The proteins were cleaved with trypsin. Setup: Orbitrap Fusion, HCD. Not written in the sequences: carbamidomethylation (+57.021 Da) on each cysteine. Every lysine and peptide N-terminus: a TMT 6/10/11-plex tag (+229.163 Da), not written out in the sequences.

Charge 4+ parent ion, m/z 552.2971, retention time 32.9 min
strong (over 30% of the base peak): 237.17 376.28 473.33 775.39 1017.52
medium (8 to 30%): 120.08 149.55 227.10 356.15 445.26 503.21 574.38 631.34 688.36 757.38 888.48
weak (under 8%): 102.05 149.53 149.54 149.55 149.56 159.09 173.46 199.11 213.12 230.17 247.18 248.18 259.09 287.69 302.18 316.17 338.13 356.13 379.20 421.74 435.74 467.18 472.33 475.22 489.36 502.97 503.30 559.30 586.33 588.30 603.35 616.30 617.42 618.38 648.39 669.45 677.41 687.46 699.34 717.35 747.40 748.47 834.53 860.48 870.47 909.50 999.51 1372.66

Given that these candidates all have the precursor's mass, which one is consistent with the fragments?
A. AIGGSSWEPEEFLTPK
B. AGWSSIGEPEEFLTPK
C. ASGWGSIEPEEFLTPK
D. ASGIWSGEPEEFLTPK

Pick C, ASGWGSIEPEEFLTPK.

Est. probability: 0.90
Marked peaks: 102.05 [imm. E]; 120.08 [imm. F]; 159.09 [imm. W]; 199.11 [int. TP]; 227.10 [int. EP]; 230.17 [intact tag]; 237.17 [y2^2]; 259.09 [int. EE]; 287.69 [y3^2]; 338.13 [int. EPE-18]; 356.15 [int. EPE]; 376.28 [y1]; 445.26 [b3]; 473.33 [y2]; 503.21 [int. PEEF]; 574.38 [y3]; 586.33 [y8-18^2]; 603.35 [a4]; 616.30 [int. PEEFL]; 631.34 [b4]; 669.45 [y4-18]; 687.46 [y4]; 688.36 [b5]; 717.35 [int. PEEFLT]; 747.40 [a6]; 757.38 [b6-18]; 775.39 [b6]; 834.53 [y5]; 860.48 [a7]; 870.47 [b7-18]; 888.48 [b7]; 999.51 [b8-18]; 1017.52 [b8]; 1372.66 [b11]